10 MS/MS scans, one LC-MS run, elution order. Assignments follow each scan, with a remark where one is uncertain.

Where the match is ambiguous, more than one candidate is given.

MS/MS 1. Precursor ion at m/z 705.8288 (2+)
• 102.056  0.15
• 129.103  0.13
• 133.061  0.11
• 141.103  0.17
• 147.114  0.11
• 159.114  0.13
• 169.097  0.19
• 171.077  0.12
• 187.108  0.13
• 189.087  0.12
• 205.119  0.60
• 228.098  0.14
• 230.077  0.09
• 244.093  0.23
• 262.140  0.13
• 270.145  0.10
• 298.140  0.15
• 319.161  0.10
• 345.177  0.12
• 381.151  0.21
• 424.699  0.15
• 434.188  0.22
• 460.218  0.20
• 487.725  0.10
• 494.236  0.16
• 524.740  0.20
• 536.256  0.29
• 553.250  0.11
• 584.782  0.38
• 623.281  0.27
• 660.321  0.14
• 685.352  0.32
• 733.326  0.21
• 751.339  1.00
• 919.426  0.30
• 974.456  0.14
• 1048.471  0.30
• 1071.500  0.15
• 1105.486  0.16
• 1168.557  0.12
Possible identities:
#1 EGH[Carbamidomethyl]LEQPAEGTSV - 35%
#2 [Carbamidomethyl]-EGHLEQPAEGTSV - 20%
#3 E[Carbamidomethyl]GHLEQPAEGTSV - 15%
#4 other - 30%
The peaks do not settle the modification site.
Fragment assignments for the leading candidate: a1 102.056, PA-CO internal 141.103, PA internal 169.097, TS-H2O internal 171.077, y2-H2O 187.108, TS internal 189.087, y2 205.119, PAE internal 298.140, y4-H2O 345.177, b3 381.151, b7++ 424.699, b8++ 460.218, b4 494.236, b9++ 524.740, b10++ 553.250, b5 623.281, y7 660.321, b6-H2O 733.326, b6 751.339, b8 919.426, b9 1048.471, b10 1105.486

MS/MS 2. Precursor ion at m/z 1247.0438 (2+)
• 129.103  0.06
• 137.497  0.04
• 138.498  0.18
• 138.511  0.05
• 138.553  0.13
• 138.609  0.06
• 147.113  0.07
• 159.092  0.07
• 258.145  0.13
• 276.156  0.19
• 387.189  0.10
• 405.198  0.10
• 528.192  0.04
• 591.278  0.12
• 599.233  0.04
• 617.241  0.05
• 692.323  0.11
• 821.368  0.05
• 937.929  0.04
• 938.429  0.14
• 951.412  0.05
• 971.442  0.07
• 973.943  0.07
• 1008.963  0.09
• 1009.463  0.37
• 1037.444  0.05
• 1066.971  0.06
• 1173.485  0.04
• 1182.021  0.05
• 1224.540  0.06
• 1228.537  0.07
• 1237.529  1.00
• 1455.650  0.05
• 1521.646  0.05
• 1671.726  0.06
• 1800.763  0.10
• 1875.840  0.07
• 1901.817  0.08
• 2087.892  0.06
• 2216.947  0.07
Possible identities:
#1 ETEDAAPTRPQ[Deamidated]EESEETWEEK picked at isotope +1 - 90%
Mods: deamidation on Q11
Order not fixed by the main ion series: T2-E3, P7-R9, P10-E13, S14-E15
Fragment assignments: y1-H2O 129.103, y1 147.113, imm W 159.092, y2-H2O 258.145, y2 276.156, y3-H2O 387.189, y3 405.198, b5-H2O 528.192, y4 591.278, b6-H2O 599.233, b6 617.241, y5 692.323, y6 821.368, y15++ 938.429, b17++ 951.412, b9 971.442, y16++ 973.943, y17++ 1009.463, y8 1037.444, y18++ 1066.971, b20++ 1173.485, y20++ 1182.021, precursor-H2O++ 1237.529, b13 1455.650, y12 1521.646, b15 1671.726, b16 1800.763, y15 1875.840, b17 1901.817, b18 2087.892, b19 2216.947

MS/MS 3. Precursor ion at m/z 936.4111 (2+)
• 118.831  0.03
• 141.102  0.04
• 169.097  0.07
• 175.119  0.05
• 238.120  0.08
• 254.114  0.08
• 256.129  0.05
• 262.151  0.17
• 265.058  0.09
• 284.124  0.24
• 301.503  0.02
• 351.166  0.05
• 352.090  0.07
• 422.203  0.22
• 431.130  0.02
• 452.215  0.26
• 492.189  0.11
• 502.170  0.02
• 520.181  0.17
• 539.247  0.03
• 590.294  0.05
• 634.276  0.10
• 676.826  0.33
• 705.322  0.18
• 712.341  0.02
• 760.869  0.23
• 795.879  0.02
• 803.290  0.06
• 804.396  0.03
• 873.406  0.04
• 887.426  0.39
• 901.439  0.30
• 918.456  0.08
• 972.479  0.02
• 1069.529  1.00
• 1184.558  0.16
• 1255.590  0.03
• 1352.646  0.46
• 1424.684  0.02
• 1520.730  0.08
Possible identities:
#1 S[Phospho]PSPAPADPAPAVQEDSR - 90%
#2 SPS[Phospho]PAPADPAPAVQEDSR - 5%
The peaks do not settle the modification site.
Mods: phosphorylation on S1
Order not fixed by the main ion series: S1-P2, P11-V13, Q14-D16
Fragment assignments for the leading candidate: PA-CO internal 141.102, PA internal 169.097, y1 175.119, SPA-H2O internal 238.120, b3-H3PO4 254.114, SPA internal 256.129, y2 262.151, b2 265.058, PAD internal 284.124, b4-H3PO4 351.166, b3 352.090, b5-H3PO4 422.203, b4-H2O 431.130, PAPAD internal 452.215, a5 492.189, b5-H2O 502.170, b5 520.181, b7-H3PO4 590.294, y5 634.276, y13++ 676.826, b8-H3PO4 705.322, y14++ 712.341, y15++ 760.869, y16-NH3++ 795.879, b8 803.290, b10-H3PO4 873.406, precursor-H3PO4++ 887.426, y8 901.439, y9 972.479, y10 1069.529, y11 1184.558, y12 1255.590, y13 1352.646, y15 1520.730

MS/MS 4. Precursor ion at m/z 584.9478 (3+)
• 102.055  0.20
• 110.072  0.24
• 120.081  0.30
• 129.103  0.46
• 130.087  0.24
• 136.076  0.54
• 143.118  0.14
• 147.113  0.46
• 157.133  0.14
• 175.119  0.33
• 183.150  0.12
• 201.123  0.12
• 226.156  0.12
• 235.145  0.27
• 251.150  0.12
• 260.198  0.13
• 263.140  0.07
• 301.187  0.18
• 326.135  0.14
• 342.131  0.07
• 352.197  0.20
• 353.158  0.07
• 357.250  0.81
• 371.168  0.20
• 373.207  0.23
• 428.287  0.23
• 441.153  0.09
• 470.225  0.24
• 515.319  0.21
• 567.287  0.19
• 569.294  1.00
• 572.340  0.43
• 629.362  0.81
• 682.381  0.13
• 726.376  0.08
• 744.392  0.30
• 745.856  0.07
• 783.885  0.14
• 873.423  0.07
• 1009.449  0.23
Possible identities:
#1 KPDEVLDDD[Dehydrated]DGGSAPLK - 30%
#2 KPDEVLD[Dehydrated]DDDGGSAPLK - 30%
#3 KPDEVLDD[Dehydrated]DDGGSAPLK - 30%
The peaks do not settle the modification site.
Fragment assignments for the leading candidate: imm E 102.055, y1-H2O 129.103, y1-NH3 130.087, y1 147.113, b2 226.156, y2 260.198, PDE internal 342.131, y3 357.250, y4 428.287, b4 470.225, y5 515.319, b5 569.294, y6 572.340, y7 629.362, b6 682.381, y8-H2O 726.376, y8 744.392, b9 1009.449

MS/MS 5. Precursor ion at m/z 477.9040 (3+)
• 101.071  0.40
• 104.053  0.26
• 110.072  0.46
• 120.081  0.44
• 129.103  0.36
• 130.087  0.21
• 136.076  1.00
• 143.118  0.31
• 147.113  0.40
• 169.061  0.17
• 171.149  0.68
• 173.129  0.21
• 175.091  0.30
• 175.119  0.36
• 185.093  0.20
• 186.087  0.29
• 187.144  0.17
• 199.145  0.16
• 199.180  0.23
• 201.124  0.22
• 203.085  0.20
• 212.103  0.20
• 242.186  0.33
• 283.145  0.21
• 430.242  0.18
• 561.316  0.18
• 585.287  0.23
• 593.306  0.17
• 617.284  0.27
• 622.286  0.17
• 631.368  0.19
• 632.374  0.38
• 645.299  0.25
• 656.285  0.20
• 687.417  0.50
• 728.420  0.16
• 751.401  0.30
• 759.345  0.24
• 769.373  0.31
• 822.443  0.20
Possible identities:
#1 VVDLM[Oxidation]VHMASK[Carbamidomethyl]E - 30%
#2 other - 70%
Fragment assignments: imm M 104.053, imm H 110.072, a2 171.149, b2 199.145, y10-CH4SO++ 585.287, y10++ 617.284, y5 622.286, y6 759.345

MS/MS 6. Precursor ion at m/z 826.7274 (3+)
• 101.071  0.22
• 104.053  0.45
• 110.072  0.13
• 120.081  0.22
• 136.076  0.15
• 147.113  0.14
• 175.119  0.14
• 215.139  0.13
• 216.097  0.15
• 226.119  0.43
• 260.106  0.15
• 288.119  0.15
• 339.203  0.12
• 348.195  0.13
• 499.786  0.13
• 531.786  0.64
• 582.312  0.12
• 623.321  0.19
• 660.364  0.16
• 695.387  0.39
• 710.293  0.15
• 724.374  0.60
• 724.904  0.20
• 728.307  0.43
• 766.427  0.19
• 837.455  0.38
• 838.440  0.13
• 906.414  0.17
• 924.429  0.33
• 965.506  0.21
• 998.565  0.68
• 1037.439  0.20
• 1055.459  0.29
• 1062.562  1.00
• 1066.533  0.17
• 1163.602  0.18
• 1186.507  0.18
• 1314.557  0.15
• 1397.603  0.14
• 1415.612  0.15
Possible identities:
#1 EQTMHTPVMMQTPQLTSTIM[Oxidation]R picked at isotope +1 - 99%
Mods: oxidation on M20
Order not fixed by the main ion series: E1-T6, P7-V8, S17-M20
Fragment assignments: imm Q 101.071, imm M 104.053, imm H 110.072, y1 175.119, LT internal 215.139, PQ internal 226.119, MQ internal 260.106, PQL internal 339.203, y9-CH4SO++ 499.786, y9++ 531.786, y10++ 582.312, y5 623.321, y6-CH4SO 660.364, b6-H2O 710.293, y6 724.374, b6 728.307, y7 837.455, b8-H2O 906.414, b8 924.429, y8 965.506, y9-CH4SO 998.565, b9-H2O 1037.439, b9 1055.459, y9 1062.562, y10 1163.602, b10 1186.507, b11 1314.557, b12-H2O 1397.603, b12 1415.612

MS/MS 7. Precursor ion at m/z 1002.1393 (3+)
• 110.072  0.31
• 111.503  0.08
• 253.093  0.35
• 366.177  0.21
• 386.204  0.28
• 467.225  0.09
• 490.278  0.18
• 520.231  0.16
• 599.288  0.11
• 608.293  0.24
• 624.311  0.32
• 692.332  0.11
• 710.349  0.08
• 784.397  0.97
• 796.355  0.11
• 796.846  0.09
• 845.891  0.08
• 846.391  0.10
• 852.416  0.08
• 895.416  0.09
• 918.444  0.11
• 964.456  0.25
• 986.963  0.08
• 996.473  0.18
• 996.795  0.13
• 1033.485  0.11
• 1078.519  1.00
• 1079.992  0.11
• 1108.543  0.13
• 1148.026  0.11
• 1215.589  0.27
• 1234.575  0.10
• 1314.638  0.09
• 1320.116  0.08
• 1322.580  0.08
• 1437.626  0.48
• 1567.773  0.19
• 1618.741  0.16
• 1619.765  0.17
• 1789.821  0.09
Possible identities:
#1 DHLTAATHWASMDPGVVHPELN[Deamidated]GAAYSR - 90%
Mods: deamidation on N22
Order not fixed by the main ion series: D1-H2, A5-T7, H8-W9, A10-M12, P14-G15, P19-E20, L21-N22, G23-R28
Fragment assignments: imm H 110.072, b2 253.093, b3 366.177, b4 467.225, PGVVH internal 490.278, y11-H2O++ 599.288, y11++ 608.293, y6 624.311, b7-H2O 692.332, b7 710.349, y15++ 784.397, b15++ 796.355, b16++ 845.891, b16++ isotope 846.391, y8 852.416, b17++ 895.416, precursor-NH3+++ 996.473, b9 1033.485, y10 1078.519, y21++ 1148.026, y11 1215.589, y12 1314.638, y25++ 1320.116, b12 1322.580, b13 1437.626, y15 1567.773, b17 1789.821

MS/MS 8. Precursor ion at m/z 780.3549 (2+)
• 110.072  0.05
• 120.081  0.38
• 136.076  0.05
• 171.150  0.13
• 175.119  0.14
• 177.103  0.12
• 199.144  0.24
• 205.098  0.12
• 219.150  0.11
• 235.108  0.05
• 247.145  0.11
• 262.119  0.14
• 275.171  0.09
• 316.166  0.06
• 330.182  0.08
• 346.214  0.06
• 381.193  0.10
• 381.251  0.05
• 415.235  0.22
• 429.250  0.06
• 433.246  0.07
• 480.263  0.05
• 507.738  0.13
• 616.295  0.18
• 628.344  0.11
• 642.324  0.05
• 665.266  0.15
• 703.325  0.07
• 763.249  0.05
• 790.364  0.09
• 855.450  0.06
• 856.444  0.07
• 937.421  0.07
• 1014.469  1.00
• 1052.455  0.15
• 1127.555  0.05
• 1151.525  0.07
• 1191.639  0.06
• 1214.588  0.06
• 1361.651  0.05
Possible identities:
#1 GFGFVDFSSPEDAK[Carbamidomethyl] - 65%
#2 GFGFVDFSSPE[Carbamidomethyl]DAK - 5%
#3 other - 30%
The peaks do not settle the modification site.
Fragment assignments for the leading candidate: imm F 120.081, a2 177.103, b2 205.098, b3 262.119, y2 275.171, y5 616.295, y6 703.325, y7 790.364, y8 937.421, y9 1052.455, y10 1151.525

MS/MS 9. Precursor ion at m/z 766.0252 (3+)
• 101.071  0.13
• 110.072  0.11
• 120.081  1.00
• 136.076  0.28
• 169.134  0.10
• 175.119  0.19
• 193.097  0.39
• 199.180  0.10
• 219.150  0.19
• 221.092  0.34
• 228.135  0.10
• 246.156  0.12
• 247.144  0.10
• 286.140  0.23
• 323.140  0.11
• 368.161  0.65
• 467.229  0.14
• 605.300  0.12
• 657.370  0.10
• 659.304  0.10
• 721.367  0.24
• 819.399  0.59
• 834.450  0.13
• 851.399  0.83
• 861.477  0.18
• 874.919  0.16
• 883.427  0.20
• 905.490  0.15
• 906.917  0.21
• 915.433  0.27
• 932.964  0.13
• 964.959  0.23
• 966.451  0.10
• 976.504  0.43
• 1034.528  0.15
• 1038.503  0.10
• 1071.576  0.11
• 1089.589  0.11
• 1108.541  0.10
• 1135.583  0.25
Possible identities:
#1 GYFVQPTVFGDVQDNM[Oxidation]TIAR and a sodium ion in place of a proton (+21.982 Da), position not fixed by the fragments - 40%
#2 other - 60%
Fragment assignments: imm Q 101.071, imm F 120.081, imm Y 136.076, y1 175.119, a2 193.097, FV-CO internal 219.150, b2 221.092, VQ internal 228.135, y2 246.156, FV internal 247.144, b3 368.161, b4 467.229, y6-CH4SO 657.370, y6 721.367, y15-CH4SO++ 819.399, y15++ 851.399, y16-CH4SO++ 883.427, y16-NH3++ 906.917, y16++ 915.433, y17-CH4SO++ 932.964, y17++ 964.959, y18++ 1038.503

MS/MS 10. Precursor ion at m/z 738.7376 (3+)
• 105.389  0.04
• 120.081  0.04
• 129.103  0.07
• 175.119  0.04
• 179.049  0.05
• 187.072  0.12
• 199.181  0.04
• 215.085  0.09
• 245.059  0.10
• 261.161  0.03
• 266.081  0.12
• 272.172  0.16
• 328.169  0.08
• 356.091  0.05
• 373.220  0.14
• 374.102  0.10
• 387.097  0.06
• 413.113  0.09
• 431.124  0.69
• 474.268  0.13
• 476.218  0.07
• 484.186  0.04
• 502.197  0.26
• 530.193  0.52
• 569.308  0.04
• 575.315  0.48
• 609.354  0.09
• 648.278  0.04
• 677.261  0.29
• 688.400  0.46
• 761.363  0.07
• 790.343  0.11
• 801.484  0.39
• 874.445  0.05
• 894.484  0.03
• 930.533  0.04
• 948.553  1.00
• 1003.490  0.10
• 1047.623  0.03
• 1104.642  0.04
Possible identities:
#1 C[Carbamidomethyl]PRWSLLRITGGQLTTTPR picked at isotope +1 - 90%
Mods: carbamidomethylation on C1
Order not fixed by the main ion series: C1-Q13
Fragment assignments: y1 175.119, y2 272.172, y3 373.220, y4 474.268, y5 575.315, y6 688.400

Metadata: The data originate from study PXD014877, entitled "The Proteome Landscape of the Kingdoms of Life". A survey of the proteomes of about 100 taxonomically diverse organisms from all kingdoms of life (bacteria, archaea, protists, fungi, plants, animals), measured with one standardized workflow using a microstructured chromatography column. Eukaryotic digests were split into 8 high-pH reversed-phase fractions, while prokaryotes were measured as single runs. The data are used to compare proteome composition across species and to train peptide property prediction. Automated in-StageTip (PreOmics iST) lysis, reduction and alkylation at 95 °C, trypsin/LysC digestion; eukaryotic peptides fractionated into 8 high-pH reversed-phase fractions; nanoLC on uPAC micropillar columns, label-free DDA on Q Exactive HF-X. Experimental condition: organism: Gallus gallus; fraction: high-pH fraction 7. Digest: trypsin. Fragment ions were generated by HCD.